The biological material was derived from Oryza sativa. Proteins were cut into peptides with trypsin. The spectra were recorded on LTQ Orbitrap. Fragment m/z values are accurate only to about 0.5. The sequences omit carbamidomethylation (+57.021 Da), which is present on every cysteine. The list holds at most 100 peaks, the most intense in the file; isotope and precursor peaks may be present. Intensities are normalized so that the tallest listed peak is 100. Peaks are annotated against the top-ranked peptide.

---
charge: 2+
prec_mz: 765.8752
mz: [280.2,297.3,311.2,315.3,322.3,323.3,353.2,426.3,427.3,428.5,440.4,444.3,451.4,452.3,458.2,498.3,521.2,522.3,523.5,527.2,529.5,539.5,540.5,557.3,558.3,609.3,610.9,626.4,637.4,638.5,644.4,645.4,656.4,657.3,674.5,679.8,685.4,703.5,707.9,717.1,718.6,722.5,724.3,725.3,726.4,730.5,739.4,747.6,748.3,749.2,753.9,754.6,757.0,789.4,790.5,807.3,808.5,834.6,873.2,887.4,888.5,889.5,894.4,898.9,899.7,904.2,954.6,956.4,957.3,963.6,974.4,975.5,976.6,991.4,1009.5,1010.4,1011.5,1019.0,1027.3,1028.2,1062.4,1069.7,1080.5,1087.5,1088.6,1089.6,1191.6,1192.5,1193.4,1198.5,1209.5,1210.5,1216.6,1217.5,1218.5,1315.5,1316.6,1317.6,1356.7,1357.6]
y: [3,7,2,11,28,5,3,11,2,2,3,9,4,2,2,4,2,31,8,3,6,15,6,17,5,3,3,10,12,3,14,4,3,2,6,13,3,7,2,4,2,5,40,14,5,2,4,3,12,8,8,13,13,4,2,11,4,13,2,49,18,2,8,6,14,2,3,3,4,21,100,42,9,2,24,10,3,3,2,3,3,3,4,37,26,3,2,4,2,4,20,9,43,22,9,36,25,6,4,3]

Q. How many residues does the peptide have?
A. 13 residues in total.

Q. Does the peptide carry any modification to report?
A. No, none.

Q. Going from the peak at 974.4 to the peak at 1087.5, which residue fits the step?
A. With a residue mass of 113.1, leucine or isoleucine (L/I) matches the gap of 113.1.

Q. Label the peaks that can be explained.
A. 322.3 y(2) | 451.4 y(3) | 522.3 y(4) | 637.4 y(5) | 724.3 y(6) | 887.4 y(7) | 974.4 y(8) | 1087.5 y(9) | 1216.6 y(10) | 1315.5 y(11) | 315.3 b(3) | 444.3 b(4) | 557.3 b(5) | 644.4 b(6) | 807.3 b(7) | 894.4 b(8) | 1009.5 b(9) | 1080.5 b(10) | 1209.5 b(11) | 1356.7 b(12) | 956.4 y(8)-H2O | 1198.5 y(10)-H2O | 297.3 b(3)-H2O | 426.3 b(4)-H2O | 626.4 b(6)-H2O | 789.4 b(7)-H2O | 991.4 b(9)-H2O | 1062.4 b(10)-H2O | 1191.6 b(11)-H2O | 1192.5 b(11)-NH3 | 757.0 precursor-H2O 2+ | 523.5 y(4) 13C | 558.3 b(5) 13C | 638.5 y(5) 13C | 645.4 b(6) 13C | 725.3 y(6) 13C | 808.5 b(7) 13C | 888.5 y(7) 13C | 975.5 y(8) 13C | 1010.4 b(9) 13C | 1088.6 y(9) 13C | 1193.4 b(11)-NH3 13C | 1210.5 b(11) 13C | 1217.5 y(10) 13C | 1316.6 y(11) 13C | 1357.6 b(12) 13C

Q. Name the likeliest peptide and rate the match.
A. SKVELSYSDAEFR
Confidence: 0.99

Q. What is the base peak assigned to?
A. The ion y(8) accounts for m/z 974.4: the last 8 residues (SYSDAEFR), charge 1+.

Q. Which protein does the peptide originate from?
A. ubiquitinyl hydrolase 1 (P0665A11.32, Q94ED6), residues 932 to 944; it is shared, with other genes numbering 1.